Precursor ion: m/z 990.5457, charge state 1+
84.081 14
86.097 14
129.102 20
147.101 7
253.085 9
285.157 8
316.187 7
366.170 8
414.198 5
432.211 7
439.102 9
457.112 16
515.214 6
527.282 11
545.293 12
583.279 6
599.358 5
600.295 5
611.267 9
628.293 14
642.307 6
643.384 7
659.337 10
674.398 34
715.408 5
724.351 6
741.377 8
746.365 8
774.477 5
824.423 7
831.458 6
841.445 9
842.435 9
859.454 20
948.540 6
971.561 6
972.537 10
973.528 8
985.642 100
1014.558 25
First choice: SEKSINSIL
Probability correct: 0.99
Molecular formula: C42H75N11O16; Mass error: -0.9 ppm; Explained intensity: 32%; Bond coverage: 6 of 8; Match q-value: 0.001; Protein: COP9 signalosome complex subunit 2 (COPS2, P61201); Measured neutral mass: 989.538 Da
Fragment assignments: y7 774.48; b4 432.21; b5 545.29; b6 659.34; b7 746.37; b8 859.45; b4-H2O 414.20; b5-H2O 527.28; b6-NH3 642.31; b8-H2O 841.45; b8-NH3 842.44; a8 831.46; precursor-H2O 972.54; precursor-NH3 973.53; Imm-K-NH3 84.08; Imm-L/I 86.10

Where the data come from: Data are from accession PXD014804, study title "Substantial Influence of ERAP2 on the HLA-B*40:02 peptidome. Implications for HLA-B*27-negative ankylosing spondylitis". This sample is of Homo sapiens origin. Experimental condition: strain: HMy2.C1R transfected with HLA-B*40:02; material: B lymphoblastoid cells; extract: HLA class I-bound peptides (W6/32 immunoaffinity, acid elution). Sample preparation did not include digestion with a protease. Note that the data were acquired on Q Exactive with HCD fragmentation.